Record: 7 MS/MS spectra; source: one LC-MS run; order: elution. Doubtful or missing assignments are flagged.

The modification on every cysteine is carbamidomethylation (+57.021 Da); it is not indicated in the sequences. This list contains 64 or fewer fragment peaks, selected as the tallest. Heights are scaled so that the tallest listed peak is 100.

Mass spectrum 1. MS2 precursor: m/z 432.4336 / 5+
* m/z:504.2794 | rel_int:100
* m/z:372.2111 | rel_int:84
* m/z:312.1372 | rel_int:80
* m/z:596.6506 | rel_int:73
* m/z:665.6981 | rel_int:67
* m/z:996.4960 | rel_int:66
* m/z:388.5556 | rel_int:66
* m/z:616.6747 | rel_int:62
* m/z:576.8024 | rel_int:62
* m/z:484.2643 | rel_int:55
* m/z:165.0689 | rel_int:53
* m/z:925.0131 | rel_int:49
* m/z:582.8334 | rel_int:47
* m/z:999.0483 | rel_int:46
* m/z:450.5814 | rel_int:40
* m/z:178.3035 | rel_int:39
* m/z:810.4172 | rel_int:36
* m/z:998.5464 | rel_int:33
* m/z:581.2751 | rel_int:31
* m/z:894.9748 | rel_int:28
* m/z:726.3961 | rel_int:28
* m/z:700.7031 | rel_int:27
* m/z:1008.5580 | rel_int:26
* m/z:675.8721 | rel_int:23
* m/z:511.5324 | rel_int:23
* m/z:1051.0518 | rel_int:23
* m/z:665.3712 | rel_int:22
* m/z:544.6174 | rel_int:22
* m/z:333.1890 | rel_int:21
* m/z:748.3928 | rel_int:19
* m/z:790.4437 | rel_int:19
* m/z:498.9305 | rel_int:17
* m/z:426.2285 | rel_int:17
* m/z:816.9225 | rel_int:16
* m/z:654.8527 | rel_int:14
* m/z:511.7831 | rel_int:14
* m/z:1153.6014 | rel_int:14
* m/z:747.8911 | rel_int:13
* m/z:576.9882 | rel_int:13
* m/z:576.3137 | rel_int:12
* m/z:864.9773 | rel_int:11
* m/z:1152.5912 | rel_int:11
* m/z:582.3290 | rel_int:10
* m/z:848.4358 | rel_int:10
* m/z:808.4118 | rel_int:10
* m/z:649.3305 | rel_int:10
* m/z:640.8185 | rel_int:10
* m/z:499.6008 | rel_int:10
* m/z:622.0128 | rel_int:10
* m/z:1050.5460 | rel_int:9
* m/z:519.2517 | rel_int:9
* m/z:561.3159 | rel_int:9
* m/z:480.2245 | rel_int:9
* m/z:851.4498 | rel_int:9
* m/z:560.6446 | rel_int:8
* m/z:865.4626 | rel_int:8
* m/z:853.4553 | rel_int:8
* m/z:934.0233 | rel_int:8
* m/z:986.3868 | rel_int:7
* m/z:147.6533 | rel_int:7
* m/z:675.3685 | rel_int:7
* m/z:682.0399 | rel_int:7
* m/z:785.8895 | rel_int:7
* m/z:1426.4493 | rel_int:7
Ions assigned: none made
Best match: unknown
Neutral mass: 2157.132 Da

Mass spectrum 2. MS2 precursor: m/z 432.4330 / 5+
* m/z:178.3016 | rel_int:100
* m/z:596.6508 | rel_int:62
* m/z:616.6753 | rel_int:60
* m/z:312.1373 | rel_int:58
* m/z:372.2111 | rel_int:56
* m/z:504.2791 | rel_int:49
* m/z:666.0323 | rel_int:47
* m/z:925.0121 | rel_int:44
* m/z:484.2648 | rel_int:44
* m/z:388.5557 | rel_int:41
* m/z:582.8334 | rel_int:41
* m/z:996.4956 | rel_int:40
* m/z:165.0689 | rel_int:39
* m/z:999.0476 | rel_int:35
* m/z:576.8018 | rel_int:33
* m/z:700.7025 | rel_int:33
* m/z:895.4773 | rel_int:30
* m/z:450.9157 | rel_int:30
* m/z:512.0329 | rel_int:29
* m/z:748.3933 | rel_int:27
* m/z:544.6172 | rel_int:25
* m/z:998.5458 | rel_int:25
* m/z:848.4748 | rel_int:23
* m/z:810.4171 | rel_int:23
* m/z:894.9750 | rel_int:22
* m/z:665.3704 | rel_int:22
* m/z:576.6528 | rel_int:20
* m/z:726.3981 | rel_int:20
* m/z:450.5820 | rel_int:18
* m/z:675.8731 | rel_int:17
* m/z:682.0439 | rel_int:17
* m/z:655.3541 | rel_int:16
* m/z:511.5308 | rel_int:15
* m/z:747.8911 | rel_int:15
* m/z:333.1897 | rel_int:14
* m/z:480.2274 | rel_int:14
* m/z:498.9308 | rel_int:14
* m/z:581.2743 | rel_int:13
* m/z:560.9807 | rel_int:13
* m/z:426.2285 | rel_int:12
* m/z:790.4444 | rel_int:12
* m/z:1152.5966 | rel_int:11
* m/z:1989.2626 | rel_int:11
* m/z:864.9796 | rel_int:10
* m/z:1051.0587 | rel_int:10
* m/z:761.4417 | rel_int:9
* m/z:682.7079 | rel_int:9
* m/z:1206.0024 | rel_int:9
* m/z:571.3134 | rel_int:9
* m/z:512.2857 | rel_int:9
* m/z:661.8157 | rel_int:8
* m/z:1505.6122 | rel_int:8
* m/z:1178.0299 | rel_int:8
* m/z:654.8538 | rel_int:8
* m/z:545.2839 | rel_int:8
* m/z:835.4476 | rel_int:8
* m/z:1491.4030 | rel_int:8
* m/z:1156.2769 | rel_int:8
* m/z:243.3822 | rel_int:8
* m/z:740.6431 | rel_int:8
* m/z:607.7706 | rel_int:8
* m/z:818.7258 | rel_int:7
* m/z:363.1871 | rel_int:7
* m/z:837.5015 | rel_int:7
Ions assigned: none made
Best match: no peptide assigned
Neutral mass: 2157.129 Da

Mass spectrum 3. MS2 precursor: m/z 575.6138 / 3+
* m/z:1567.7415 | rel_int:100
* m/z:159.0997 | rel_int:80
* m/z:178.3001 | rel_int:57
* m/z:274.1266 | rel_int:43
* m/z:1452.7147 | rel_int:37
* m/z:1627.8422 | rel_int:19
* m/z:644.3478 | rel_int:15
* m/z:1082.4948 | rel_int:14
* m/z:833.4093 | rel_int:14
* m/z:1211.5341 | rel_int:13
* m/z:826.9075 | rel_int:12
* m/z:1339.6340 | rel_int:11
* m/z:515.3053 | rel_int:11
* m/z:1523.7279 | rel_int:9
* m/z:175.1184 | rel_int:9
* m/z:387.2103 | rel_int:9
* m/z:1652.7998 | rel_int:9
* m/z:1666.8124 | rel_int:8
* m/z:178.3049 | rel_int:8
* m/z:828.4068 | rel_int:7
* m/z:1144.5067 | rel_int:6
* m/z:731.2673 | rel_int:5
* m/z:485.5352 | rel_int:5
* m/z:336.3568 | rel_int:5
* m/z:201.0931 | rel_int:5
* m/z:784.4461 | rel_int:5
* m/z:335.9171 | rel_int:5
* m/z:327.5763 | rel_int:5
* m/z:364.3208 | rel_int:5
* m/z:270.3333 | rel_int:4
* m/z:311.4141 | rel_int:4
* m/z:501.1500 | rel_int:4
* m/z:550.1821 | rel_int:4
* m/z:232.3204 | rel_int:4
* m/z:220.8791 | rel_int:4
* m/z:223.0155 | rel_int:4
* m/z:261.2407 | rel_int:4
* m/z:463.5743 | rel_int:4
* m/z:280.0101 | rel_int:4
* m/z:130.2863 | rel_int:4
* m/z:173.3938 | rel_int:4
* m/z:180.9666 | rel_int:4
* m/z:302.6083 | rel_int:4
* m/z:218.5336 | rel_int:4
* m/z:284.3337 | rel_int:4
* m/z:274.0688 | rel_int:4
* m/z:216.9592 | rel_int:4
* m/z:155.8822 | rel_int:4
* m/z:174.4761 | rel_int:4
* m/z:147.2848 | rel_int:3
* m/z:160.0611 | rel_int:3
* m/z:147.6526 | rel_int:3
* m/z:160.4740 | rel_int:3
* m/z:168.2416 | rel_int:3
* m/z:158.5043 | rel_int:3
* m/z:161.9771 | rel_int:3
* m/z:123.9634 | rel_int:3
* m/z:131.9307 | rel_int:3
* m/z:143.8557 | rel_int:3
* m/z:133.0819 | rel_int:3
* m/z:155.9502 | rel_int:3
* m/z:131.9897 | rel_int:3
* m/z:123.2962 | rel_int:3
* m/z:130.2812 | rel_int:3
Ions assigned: none made
Best match: not identified
Neutral mass: 1723.820 Da

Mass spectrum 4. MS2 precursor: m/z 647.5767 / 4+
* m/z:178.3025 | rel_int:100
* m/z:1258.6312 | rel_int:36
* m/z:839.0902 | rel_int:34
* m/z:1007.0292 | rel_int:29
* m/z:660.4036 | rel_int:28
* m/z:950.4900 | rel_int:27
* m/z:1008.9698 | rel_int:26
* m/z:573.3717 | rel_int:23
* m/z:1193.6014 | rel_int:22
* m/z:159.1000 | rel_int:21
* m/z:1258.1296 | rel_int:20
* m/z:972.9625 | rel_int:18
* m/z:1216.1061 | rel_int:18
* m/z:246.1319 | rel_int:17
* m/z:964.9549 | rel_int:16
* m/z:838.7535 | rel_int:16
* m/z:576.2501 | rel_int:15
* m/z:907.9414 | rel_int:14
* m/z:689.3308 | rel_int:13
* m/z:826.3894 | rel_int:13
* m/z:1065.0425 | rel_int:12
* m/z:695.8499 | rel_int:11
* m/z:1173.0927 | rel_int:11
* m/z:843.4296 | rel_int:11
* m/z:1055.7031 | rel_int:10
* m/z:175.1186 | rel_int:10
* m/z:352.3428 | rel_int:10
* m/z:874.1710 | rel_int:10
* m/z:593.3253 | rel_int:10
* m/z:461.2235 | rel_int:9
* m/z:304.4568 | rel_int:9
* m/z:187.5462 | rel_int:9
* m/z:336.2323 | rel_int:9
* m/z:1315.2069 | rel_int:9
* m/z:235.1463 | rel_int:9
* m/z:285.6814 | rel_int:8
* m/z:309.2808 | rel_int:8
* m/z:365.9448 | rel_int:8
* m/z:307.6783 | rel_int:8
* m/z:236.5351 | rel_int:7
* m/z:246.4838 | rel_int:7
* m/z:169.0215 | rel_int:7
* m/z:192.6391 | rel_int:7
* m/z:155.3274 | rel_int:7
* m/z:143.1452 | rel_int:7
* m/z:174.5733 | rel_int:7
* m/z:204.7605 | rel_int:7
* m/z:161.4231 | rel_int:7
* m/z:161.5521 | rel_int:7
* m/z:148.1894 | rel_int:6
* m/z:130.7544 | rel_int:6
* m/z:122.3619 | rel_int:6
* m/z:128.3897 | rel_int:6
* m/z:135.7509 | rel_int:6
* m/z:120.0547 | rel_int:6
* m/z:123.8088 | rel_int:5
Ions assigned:
ion	m/z
y1	175.1186
z1	159.1000
z2	246.1319
z4	461.2235
z5	576.2501
z6	689.3308
z7	826.3894
z12^2+	695.8499
z16^2+	964.9549
z21^3+	838.7535
c5	573.3717
c6	660.4036
c16^2+	950.4900
c17^2+	1007.0292
z21^3+ 13C	839.0902
Best match: GEKIKSDFFELLSNHHLDSQSR 90%
Modified residues: none
Formula: C113H175N33O37
Share of listed intensity explained: 35%
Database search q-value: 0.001
Protein match: Transcription elongation regulator 1 (TCERG1, O14776)
Species: Homo sapiens
Neutral mass: 2586.278 Da
Order not shown by the fragments: E2-K5, D7-E10, L11-H15, S19-Q20

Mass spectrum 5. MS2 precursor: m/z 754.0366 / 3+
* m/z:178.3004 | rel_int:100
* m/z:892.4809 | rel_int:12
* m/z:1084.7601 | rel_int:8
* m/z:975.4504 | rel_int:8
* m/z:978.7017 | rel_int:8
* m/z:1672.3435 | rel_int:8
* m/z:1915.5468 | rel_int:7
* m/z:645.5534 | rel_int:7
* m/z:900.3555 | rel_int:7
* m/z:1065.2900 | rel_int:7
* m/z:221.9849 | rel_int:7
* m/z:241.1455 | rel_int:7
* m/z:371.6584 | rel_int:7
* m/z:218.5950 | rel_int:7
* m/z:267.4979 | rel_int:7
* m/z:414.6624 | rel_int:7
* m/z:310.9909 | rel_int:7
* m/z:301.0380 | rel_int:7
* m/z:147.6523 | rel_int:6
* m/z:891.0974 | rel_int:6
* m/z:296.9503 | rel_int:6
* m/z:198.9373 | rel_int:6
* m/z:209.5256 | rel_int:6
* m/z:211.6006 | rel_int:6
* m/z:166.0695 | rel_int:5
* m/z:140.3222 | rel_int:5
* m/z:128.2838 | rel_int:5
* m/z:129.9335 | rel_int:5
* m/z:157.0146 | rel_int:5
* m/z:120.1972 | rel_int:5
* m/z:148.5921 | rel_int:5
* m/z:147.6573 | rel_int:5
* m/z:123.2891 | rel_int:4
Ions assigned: none made
Best match: unassigned
Neutral mass: 2259.088 Da

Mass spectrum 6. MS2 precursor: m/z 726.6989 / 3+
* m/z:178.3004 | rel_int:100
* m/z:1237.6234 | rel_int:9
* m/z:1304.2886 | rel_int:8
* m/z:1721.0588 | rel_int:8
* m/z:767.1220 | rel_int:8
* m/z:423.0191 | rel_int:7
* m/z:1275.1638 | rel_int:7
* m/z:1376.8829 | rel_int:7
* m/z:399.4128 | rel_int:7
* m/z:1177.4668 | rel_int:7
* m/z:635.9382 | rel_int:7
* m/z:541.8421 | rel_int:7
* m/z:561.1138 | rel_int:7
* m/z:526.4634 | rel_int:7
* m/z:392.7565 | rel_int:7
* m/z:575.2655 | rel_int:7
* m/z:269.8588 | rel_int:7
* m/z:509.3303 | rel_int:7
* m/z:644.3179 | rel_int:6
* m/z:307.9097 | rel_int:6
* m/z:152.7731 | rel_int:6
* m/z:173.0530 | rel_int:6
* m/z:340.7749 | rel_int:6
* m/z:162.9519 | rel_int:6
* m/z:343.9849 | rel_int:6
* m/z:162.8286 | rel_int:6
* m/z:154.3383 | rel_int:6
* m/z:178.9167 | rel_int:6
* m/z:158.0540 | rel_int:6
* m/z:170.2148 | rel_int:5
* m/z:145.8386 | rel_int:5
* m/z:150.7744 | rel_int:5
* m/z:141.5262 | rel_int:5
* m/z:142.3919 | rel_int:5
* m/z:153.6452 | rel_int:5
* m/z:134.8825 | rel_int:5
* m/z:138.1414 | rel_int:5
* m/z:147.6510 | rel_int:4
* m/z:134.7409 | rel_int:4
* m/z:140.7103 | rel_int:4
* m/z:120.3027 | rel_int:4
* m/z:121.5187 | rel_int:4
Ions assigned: none made
Best match: unassigned
Neutral mass: 2177.075 Da

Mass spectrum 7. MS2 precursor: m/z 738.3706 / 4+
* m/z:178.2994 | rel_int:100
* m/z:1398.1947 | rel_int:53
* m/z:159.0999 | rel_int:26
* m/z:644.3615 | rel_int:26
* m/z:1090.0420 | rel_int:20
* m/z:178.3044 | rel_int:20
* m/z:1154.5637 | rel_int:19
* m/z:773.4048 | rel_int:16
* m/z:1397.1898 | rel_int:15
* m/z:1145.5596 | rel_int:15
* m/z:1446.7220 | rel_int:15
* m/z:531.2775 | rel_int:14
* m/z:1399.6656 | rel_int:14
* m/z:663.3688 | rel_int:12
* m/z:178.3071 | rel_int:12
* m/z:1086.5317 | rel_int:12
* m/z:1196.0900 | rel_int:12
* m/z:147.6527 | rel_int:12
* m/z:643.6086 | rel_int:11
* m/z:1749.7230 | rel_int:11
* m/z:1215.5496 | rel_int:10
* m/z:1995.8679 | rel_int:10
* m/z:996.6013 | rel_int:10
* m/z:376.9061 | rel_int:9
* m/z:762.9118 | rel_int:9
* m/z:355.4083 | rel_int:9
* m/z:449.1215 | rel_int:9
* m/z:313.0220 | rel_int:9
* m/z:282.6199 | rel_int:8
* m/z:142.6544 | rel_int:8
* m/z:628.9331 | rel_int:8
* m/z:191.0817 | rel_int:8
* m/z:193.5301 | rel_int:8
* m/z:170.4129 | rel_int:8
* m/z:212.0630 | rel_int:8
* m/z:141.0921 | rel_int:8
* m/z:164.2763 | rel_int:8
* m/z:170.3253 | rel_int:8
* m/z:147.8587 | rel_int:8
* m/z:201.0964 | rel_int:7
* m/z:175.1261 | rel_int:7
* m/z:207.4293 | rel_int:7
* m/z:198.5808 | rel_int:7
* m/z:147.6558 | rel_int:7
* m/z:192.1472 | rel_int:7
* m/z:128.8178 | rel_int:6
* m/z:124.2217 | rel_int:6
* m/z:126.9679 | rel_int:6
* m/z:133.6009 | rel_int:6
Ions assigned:
ion	m/z
z1	159.0999
z5	663.3688
z18^2+	1090.0420
z19^2+	1154.5637
c5	531.2775
c6	644.3615
c7	773.4048
c10	1086.5317
c24^2+	1397.1898
Best match: IDTPSLEEPSDLEELEQFAKTFKQR 90%
Modified residues: none
Formula: C130H204N32O46
Share of listed intensity explained: 24%
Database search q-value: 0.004
Protein match: POU domain, class 2, transcription factor 1 (POU2F1, P14859)
Species: Homo sapiens
Neutral mass: 2949.453 Da
Order not shown by the fragments: I1-S5, E8-S10, D11-K20, T21-Q24

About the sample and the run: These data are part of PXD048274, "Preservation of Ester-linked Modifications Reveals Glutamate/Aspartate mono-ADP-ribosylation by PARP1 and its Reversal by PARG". This one is from Homo sapiens. Sample conditions: strain: U2OS; material: cells; genotype: HPF1 knockout; treatment: hydrogen peroxide; dose: 2 mM; time: 10 min; extract: nuclear soluble fraction, mono-ADP-ribose peptide enrichment. Proteolysis: trypsin. The mass spectrometer used was Orbitrap Fusion Lumos, with ETD as the fragmentation method.